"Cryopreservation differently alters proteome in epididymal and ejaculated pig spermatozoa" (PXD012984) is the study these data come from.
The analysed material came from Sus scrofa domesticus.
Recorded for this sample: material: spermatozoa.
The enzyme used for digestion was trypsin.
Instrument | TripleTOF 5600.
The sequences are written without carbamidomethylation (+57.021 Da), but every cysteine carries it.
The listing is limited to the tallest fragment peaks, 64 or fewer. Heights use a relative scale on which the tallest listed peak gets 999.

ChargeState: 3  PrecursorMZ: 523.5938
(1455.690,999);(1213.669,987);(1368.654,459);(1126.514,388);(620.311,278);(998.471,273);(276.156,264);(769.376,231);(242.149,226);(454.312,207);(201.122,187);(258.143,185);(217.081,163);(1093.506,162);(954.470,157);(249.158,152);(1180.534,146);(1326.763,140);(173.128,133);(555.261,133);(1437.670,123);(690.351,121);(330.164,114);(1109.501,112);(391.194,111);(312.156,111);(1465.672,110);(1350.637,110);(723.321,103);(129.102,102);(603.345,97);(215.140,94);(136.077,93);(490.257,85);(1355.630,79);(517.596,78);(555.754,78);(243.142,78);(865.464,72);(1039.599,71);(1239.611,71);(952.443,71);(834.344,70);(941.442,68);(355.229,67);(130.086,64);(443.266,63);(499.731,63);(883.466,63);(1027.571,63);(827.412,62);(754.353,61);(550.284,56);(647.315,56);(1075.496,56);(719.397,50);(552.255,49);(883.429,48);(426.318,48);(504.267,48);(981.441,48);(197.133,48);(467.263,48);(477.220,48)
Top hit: LSELQGNHWLDEK
Estimated confidence: confident
Alternatives: none
PTMs: none
Mass error: -2.2 ppm
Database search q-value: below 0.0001
Observed mass: 1567.760 Da
Peak annotations:
mz,ion
276.156,y2
504.267,y4
690.351,y5
827.412,y6
941.442,y7
998.471,y8
1239.611,y10
620.311,y10^2
1368.654,y11
1455.690,y12
201.122,b2
330.164,b3
647.315,b11^2
129.102,y1-H2O
130.086,y1-NH3
258.143,y2-H2O
981.441,y8-NH3
1109.501,y9-NH3
555.261,y9-NH3^2
1350.637,y11-H2O
1437.670,y12-H2O
312.156,b3-H2O
173.128,a2
517.596,prec-H2O^3
217.081,int. SE
242.149,int. LQ
552.255,int. HWLD